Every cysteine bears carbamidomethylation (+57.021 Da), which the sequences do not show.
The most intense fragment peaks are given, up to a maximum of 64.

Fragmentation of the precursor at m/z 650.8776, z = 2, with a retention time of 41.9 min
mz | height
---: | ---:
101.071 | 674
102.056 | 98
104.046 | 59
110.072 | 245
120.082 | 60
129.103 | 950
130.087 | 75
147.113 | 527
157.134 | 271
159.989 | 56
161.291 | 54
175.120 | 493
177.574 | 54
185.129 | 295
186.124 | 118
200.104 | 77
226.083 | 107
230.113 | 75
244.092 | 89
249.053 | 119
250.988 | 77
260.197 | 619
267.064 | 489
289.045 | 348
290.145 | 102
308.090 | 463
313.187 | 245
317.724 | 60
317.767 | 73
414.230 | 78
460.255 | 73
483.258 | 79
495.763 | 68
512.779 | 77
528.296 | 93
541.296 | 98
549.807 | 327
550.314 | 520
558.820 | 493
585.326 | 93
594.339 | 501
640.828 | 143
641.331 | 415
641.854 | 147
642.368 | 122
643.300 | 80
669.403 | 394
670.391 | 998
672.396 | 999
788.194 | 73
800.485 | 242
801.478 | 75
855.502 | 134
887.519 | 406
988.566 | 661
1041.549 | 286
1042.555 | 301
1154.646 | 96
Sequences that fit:
1. LAQTSKPSVELK (0.99)
Mods: none; Theoretical neutral mass: 1299.7398 Da; Intensity explained: 58%; Bonds covered: 8 of 11; Species: Ixodes scapularis
Matched peaks: 147.113 is y1, 260.197 is y2, 672.396 is y6, 800.485 is y7, 887.519 is y8, 988.566 is y9, 558.820 is y10 2+, 594.339 is y11 2+, 185.129 is b2, 313.187 is b3, 414.230 is b4, 1041.549 is b10, 1154.646 is b11, 129.103 is y1-H2O, 130.087 is y1-NH3, 549.807 is y10-H2O 2+, 585.326 is y11-H2O 2+, 483.258 is b5-H2O, 512.779 is b10-NH3 2+, 157.134 is a2, 642.368 is precursor-NH3 2+, 200.104 is int(AQ), 230.113 is int(QT), 101.071 is Imm-Q, 102.056 is Imm-E, 1042.555 is b10 13C

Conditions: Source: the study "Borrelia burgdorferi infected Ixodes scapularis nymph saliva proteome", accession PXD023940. Conditions of this sample: organism: Ixodes scapularis; material: saliva. Enzymatic digestion was performed using trypsin. Which instrument? Q Exactive.